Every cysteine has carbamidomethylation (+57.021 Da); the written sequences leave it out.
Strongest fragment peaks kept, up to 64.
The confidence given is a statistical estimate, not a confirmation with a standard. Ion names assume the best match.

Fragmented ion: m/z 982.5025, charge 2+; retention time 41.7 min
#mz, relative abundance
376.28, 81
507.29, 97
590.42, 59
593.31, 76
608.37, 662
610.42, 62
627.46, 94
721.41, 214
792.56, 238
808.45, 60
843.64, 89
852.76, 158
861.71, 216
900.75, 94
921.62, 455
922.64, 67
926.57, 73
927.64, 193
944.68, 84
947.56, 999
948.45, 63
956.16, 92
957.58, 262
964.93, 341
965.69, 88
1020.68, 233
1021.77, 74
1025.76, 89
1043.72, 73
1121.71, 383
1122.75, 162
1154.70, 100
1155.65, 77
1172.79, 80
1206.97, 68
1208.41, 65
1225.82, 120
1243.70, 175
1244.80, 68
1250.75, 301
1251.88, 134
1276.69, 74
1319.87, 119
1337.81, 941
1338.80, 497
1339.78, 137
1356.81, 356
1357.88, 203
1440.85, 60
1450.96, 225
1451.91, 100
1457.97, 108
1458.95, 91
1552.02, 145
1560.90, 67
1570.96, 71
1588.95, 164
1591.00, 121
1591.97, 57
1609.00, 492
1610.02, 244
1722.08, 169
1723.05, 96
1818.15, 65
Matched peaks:
y3	376.28
y4	507.29
y5	608.37
y6	721.41
y7	792.56
y8	921.62
y9	1020.68
y10	1121.71
y11	1250.75
y12	1337.81
y13	1450.96
y14	1552.02
y15	1609.00
y16	1722.08
y16(2+)	861.71
b6	627.46
b8	843.64
b9	944.68
b10	1043.72
b11	1172.79
b12	1243.70
b13	1356.81
b14	1457.97
b15	1588.95
b17	1818.15
y5-H2O	590.42
y12-H2O	1319.87
y15-H2O	1591.00
y16-H2O(2+)	852.76
b6-NH3	610.42
b9-H2O	926.57
b9-NH3	927.64
b11-H2O	1154.70
b12-H2O	1225.82
b14-NH3	1440.85
b15-H2O	1570.96
a15	1560.90
y8+i	922.64
y9+i	1021.77
y10+i	1122.75
b12+i	1244.80
y11+i	1251.88
y12+i	1338.80
b13+i	1357.88
y13+i	1451.91
b14+i	1458.95
y15+i	1610.02
y16+i	1723.05
Match: NQIGTLSETVEAITMTQK [99%]
Mass error: -1.4 ppm
Explained intensity: 77%
Cleavages seen: 15 of 17
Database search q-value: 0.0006
Source protein: Enolase (eno, Q6MTZ2)
Location: 362-379
Precursor neutral mass: 1962.990 Da

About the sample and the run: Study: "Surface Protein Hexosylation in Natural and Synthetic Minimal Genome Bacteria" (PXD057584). The study covers Mycoplasmoides genitalium G37 and Mycoplasma mycoides subsp. capri str. GM12. Recorded for this sample: strain: JCVI-Syn3A; material: membrane-enriched cell fraction; genotype: synthetic minimal genome; medium: SP4 medium with 3 mg/mL maltose; time: stationary phase; extract: trypsin/Lys-C digest, C18 cleanup. Protease used: trypsin. Instrument of acquisition: LTQ Orbitrap Velos Pro. Low-resolution MS/MS; allow 0.5 m/z on fragment masses.